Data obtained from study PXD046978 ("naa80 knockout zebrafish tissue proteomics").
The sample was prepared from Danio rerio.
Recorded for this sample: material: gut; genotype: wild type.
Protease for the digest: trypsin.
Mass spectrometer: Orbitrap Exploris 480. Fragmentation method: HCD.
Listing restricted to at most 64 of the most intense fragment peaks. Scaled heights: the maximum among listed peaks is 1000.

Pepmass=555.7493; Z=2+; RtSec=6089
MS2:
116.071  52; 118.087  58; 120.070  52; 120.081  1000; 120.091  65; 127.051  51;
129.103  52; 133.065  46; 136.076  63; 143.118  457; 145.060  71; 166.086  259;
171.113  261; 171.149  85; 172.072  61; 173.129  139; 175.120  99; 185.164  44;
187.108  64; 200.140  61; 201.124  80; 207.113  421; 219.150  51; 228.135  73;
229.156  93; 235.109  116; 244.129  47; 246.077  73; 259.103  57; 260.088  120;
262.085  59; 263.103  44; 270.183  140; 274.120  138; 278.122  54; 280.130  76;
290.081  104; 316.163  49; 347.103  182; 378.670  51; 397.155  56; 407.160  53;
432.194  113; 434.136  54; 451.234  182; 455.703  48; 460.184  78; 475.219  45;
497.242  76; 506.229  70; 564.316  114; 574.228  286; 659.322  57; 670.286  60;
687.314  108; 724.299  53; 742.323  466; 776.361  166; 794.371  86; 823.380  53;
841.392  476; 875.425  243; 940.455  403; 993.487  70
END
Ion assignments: 166.086 = y(1), 280.130 = y(2), 290.081 = b(2), 347.103 = b(3), 460.184 = b(4), 574.228 = b(5), 687.314 = b(6), 263.103 = y(2)-NH3, 407.160 = y(4)-NH3, 670.286 = b(6)-NH3, 262.085 = a(2), 432.194 = a(4), 659.322 = a(6), 259.103 = int SGN, 120.081 = immonium F
Candidates, best first:
- C[Carbamidomethyl]EGINISGNF [near certain, 99%]
Formula: C46H71N13O17S | Theoretical neutral mass: 1109.4812 Da | Share of listed intensity explained: 30% | Protein match: Large ribosomal subunit protein uL13 (rpl13a, Q1LYB7) | Location: 40-49 | Organism: Danio rerio | Precursor neutral mass: 1109.484 Da | Cleavage: one end was not made by the enzyme | Residues the ladder does not order: C1-E2, S7-G8